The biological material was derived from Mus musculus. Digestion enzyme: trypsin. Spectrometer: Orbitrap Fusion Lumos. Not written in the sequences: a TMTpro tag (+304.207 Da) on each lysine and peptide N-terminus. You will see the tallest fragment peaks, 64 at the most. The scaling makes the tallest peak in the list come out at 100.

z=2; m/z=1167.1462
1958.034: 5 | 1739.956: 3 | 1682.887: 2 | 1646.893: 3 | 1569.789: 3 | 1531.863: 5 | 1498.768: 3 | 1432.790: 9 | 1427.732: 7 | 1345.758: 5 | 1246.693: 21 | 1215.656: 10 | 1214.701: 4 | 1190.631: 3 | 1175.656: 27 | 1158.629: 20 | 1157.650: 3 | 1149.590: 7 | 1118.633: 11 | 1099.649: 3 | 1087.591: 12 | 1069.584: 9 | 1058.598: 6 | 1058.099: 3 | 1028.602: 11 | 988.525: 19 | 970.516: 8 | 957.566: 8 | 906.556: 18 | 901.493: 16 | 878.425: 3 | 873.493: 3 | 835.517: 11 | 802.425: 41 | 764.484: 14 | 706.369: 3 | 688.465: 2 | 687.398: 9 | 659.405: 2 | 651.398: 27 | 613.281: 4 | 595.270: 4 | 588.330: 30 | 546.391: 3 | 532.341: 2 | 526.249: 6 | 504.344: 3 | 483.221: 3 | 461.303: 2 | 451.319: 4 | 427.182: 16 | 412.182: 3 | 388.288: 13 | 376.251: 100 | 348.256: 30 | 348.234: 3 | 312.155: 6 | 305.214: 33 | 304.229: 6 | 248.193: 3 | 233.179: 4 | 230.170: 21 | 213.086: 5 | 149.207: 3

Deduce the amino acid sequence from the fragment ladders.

The precursor has m/z 1167.1462 and charge 2+, which gives a neutral mass of 2332.278 Da.

y series, read from the C-terminus, beginning at water plus a proton (19.018):
y ion 651.398: +632.380 = an unread stretch
y ion 764.484: +113.086 = L/I
y ion 835.517: +71.033 = A
y ion 906.556: +71.039 = A
y ion 1118.633: +212.077 = a gap that fits D + P (order open)
y ion 1175.656: +57.023 = G
y ion 1246.693: +71.037 = A
y ion 1345.758: +99.065 = V
y ion 1432.790: +87.032 = S
y ion 1531.863: +99.073 = V
y ion 1646.893: +115.030 = D
y ion 1958.034: +311.141 = an unread stretch
Subtract the last y ion from the whole peptide (MH+): 375.25 = A with the terminal +304.21

From the N-terminus, the b series, with one proton (1.007) as its origin:
b1 376.251: +375.244 = A with the terminal +304.21
b3 588.330: +212.079 = a gap that fits D + P (order open)
b4 687.398: +99.068 = V
b5 802.425: +115.027 = D
b6 901.493: +99.068 = V
b7 988.525: +87.032 = S
b8 1087.591: +99.066 = V
b9 1158.629: +71.038 = A
b10 1215.656: +57.027 = G
b12 1427.732: +212.076 = a gap that fits D + P (order open)
b13 1498.768: +71.036 = A
b15 1682.887: +184.119 = a gap that fits A + L/I (order open)
Whole peptide (MH+, less water) minus the last b ion: 632.39 = an unread stretch

The steps fix A<212.079>VDVSVAG<212.076>AAL<632.380>, where a mass stands for residues that they leave open. Leu and Ile weigh the same, so both are written L.

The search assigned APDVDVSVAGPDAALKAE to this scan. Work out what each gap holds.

PD weighs 212.080, for the gap of 212.079.
PD weighs 212.080, for the gap of 212.076.
K(+304.21)AE weighs 632.382, for the gap of 632.380.
Peptide mass: 2332.277 Da (calculated).

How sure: firm
Labelled peaks: 376.25 is b1, 802.43 is b5, 305.21 is cleaved tag, 588.33 is b3, 348.26 is a1, 1175.66 is y9, 651.40 is y3, 1246.69 is y10, 1158.63 is b9, 988.53 is b7, 906.56 is y6, 427.18 is int PDVD, 901.49 is b6, 764.48 is y4, 1087.59 is b8, 1118.63 is y8, 835.52 is y5, 1215.66 is b10, 1432.79 is y12, 1069.58 is b8-H2O, 687.40 is b4, 970.52 is b7-H2O, 1427.73 is b12, 1058.60 is b16^2 iso1, 526.25 is int PDVDV, 312.16 is int PDV, 1345.76 is y11, 213.09 is int PD, 1531.86 is y13, 1958.03 is y17, 613.28 is int PDVDVS, 873.49 is a6, 1058.10 is b16^2, 1157.65 is y9-H2O, 1646.89 is y14, 546.39 is int LK, 504.34 is int KA, 1498.77 is b13, 688.47 is int AALK, 659.41 is a4, 1682.89 is b15